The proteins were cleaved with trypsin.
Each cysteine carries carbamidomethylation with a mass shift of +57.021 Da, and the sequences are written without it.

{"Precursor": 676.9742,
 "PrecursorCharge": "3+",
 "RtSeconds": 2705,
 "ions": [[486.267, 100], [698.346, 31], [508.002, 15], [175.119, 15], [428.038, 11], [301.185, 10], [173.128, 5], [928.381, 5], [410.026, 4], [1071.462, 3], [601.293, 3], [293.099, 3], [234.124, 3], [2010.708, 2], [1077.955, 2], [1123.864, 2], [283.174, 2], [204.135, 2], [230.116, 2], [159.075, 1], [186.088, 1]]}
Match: TVSHMQDEAANFPDPVDR
P(correct): 90%
Alternatives: -
Mods: none; Calculated monoisotopic mass: 2027.9007 Da; Precursor mass error: +0.0 ppm; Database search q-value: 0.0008; Precursor neutral mass: 2027.901 Da; Order taken from the database: T1-E8, A9-F12, P15-D17
Peaks accounted for:
m/z 173.128: a2
m/z 175.119: y1
m/z 186.088: internal AN
m/z 486.267: y4
m/z 601.293: y5
m/z 698.346: y6
m/z 928.381: b8